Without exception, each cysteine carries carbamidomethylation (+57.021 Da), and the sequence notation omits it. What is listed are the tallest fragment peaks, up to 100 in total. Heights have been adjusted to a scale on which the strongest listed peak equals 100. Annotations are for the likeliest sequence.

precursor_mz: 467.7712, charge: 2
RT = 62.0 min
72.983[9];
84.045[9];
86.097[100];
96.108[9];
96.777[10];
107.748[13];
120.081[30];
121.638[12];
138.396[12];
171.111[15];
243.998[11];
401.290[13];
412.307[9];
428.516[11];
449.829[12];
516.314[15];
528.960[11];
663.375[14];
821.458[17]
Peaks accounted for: {"86.097": "imm(L/I)", "120.081": "imm(F)", "821.458": "y7", "516.314": "y4", "171.111": "b2", "663.375": "y5", "401.290": "y3"}
Proposed peptide: IGTFDLLR [confident, 99%]
Modified residues: none; Theoretical neutral mass: 933.5284 Da; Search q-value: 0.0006; Source protein: Selenoprotein O (ASPBRDRAFT_29919, A0A1L9UN87); Protein positions: 270-277; Species: Aspergillus brasiliensis; Measured neutral mass: 933.528 Da

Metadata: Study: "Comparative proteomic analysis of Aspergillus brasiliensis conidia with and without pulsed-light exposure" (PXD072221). The sample was obtained from Aspergillus brasiliensis CBS 101740. Experimental condition: strain: CBS 101740; material: conidia; treatment: untreated control; dose: 0 J/cm2. Protein cleavage by trypsin. The spectra were recorded on Q Exactive HF.